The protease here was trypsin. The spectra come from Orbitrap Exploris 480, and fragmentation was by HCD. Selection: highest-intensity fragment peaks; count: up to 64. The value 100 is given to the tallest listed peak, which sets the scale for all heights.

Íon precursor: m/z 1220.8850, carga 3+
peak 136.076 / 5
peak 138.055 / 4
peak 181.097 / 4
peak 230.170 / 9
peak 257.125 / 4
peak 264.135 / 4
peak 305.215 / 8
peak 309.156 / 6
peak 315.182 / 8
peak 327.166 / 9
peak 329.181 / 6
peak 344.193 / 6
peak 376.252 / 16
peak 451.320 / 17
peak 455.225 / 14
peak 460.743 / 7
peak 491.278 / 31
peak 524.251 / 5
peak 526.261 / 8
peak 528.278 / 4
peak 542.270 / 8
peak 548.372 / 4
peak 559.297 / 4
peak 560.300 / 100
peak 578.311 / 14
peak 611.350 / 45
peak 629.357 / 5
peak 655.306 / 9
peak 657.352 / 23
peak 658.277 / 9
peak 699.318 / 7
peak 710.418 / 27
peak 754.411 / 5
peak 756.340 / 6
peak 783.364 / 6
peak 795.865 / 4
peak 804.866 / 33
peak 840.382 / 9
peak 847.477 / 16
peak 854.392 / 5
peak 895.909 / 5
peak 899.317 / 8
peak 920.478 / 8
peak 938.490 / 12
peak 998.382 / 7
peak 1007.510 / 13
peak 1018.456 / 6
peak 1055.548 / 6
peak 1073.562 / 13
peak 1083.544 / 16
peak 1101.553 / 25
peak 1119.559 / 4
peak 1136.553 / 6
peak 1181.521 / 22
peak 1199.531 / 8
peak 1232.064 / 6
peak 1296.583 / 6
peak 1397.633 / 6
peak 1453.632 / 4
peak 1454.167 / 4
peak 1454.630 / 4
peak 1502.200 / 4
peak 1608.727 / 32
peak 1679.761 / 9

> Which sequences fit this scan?
(+304.21)-ADS(+79.97)PPPSYPTQQAEQAPNTC(+57.02)EC(+57.02)HVC(+57.02)K(+304.21) (confidence 0.99)

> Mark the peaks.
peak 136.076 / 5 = immonium Y
peak 138.055 / 4 = n/a
peak 181.097 / 4 = n/a
peak 230.170 / 9 = n/a
peak 257.125 / 4 = internal QQ
peak 264.135 / 4 = n/a
peak 305.215 / 8 = cleaved tag
peak 309.156 / 6 = internal PTQ-H2O
peak 315.182 / 8 = n/a
peak 327.166 / 9 = internal PTQ
peak 329.181 / 6 = n/a
peak 344.193 / 6 = n/a
peak 376.252 / 16 = b1+
peak 451.320 / 17 = y1+
peak 455.225 / 14 = internal PTQQ
peak 460.743 / 7 = n/a
peak 491.278 / 31 = b2+
peak 524.251 / 5 = n/a
peak 526.261 / 8 = internal PTQQA
peak 528.278 / 4 = n/a
peak 542.270 / 8 = n/a
peak 548.372 / 4 = n/a
peak 559.297 / 4 = n/a
peak 560.300 / 100 = b3-H3PO4+
peak 578.311 / 14 = n/a
peak 611.350 / 45 = y2+
peak 629.357 / 5 = n/a
peak 655.306 / 9 = internal PTQQAE
peak 657.352 / 23 = b4-H3PO4+
peak 658.277 / 9 = b3+
peak 699.318 / 7 = y8++
peak 710.418 / 27 = y3+
peak 754.411 / 5 = b5-H3PO4+
peak 756.340 / 6 = y9++
peak 783.364 / 6 = n/a
peak 795.865 / 4 = y10-H2O++
peak 804.866 / 33 = y10++
peak 840.382 / 9 = y11++
peak 847.477 / 16 = y4+
peak 854.392 / 5 = n/a
peak 895.909 / 5 = y12-NH3++
peak 899.317 / 8 = n/a
peak 920.478 / 8 = n/a
peak 938.490 / 12 = b7-H3PO4+
peak 998.382 / 7 = n/a
peak 1007.510 / 13 = y5+
peak 1018.456 / 6 = b7-H2O+
peak 1055.548 / 6 = n/a
peak 1073.562 / 13 = n/a
peak 1083.544 / 16 = n/a
peak 1101.553 / 25 = b8-H3PO4+
peak 1119.559 / 4 = n/a
peak 1136.553 / 6 = y6+
peak 1181.521 / 22 = b8-H2O+
peak 1199.531 / 8 = b8+
peak 1232.064 / 6 = n/a
peak 1296.583 / 6 = b9+
peak 1397.633 / 6 = b10+
peak 1453.632 / 4 = n/a
peak 1454.167 / 4 = n/a
peak 1454.630 / 4 = n/a
peak 1502.200 / 4 = y23++
peak 1608.727 / 32 = y10+
peak 1679.761 / 9 = y11+

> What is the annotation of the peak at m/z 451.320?
m/z: 451.320 | Ion: y1+ | Description: the last residue (K), charge 1+

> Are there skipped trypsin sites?
It has none.

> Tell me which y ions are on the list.
y1, y2, y3, y4, y5, y6, y8, y9, y10, y11 and y23.

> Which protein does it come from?
Protein FAM193A (FAM193A, P78312), residues 391 to 416.